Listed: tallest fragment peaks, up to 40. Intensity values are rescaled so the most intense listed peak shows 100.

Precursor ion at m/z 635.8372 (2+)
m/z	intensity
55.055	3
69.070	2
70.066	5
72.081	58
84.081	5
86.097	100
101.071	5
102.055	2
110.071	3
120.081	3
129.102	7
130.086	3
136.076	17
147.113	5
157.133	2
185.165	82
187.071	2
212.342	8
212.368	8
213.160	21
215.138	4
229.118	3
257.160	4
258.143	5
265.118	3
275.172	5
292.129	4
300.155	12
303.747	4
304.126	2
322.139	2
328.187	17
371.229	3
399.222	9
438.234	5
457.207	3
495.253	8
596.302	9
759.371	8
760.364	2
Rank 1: VIDAIYTGYQK
P(correct): 0.99
Also possible: none found
PTMs: none | Molecular formula: C59H91N13O18 | Theoretical neutral mass: 1269.6605 Da | Error: -0.5 ppm | Intensity explained: 89% | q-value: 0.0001 | Stretches of unproven order: V1-I2
Interpreted peaks:
m/z 147.113: y1
m/z 275.172: y2
m/z 438.234: y3
m/z 495.253: y4
m/z 596.302: y5
m/z 759.371: y6
m/z 213.160: b2
m/z 328.187: b3
m/z 399.222: b4
m/z 129.102: y1-H2O
m/z 130.086: y1-NH3
m/z 257.160: y2-H2O
m/z 258.143: y2-NH3
m/z 185.165: a2
m/z 371.229: a4
m/z 187.071: DA internal
m/z 229.118: ID internal
m/z 265.118: YT internal
m/z 292.129: YQ internal
m/z 300.155: IDA internal
m/z 304.126: YTG-H2O internal
m/z 322.139: YTG internal
m/z 72.081: imm V
m/z 84.081: imm K-NH3
m/z 86.097: imm L/I
m/z 101.071: imm Q
m/z 136.076: imm Y

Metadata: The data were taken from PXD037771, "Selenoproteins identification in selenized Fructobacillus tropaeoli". Sample from Fructobacillus tropaeoli. The enzyme used for digestion was trypsin. MS2 spectra: HCD, acquired on Q Exactive HF.